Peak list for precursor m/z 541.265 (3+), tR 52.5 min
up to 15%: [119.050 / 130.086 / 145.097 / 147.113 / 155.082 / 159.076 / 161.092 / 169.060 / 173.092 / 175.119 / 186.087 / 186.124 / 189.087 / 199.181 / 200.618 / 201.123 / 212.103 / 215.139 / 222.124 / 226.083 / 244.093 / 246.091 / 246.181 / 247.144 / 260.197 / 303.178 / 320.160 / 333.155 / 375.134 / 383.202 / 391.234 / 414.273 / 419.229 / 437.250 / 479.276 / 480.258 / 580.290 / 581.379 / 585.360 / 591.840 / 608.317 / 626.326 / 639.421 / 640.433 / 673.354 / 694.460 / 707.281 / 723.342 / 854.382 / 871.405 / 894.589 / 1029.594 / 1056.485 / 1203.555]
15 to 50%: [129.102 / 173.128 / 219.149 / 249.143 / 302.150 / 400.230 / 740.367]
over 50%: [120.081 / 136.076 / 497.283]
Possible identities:
  ATFVFGQMNEPPGAR - very strong
PTMs: none | Molecular formula: C72H108N20O21S | Monoisotopic mass: 1620.7719 Da | Intensity explained: 67% | Backbone bonds with an ion: 11 of 14 | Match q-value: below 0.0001 | Residues whose order the peaks leave open: A1-T2, G6-Q7, G13-A14
Peak assignments: 497.283 (y(5)); 120.081 (F immonium); 400.230 (y(4)); 302.150 (b(3)-H2O); 740.367 (y(7)); 249.143 (y(5)^2+); 219.149 (FV-CO internal); 626.326 (y(6)); 320.160 (b(3)); 145.097 (a(2)); 333.155 (FGQ internal); 175.119 (y(1)); 871.405 (y(8)); 247.144 (FV internal); 186.087 (GQ internal); 173.092 (b(2)); 419.229 (b(4)); 244.093 (NE internal); 391.234 (a(4)); 854.382 (y(8)-NH3); 608.317 (y(6)-H2O); 1056.485 (y(10)); 155.082 (b(2)-H2O); 723.342 (y(7)-NH3); 480.258 (y(5)-NH3); 200.618 (y(4)^2+); 226.083 (NE-H2O internal); 303.178 (y(3)); 246.091 (MN internal); 375.134 (MNE internal); 1203.555 (y(11)); 383.202 (y(4)-NH3)

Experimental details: Taxonomy: Maribacter sp. MAR_2009_72. The sample: strain: MAR_2009_72 (DSM 29384); material: cells; medium: HaHa_100V with 0.3 g/L casamino acids; treatment: galactose; dose: 2 g/L; time: harvest at OD600 0.25. Proteins were cut into peptides with trypsin. The measurements used Q Exactive HF as the mass spectrometer and HCD for fragmentation.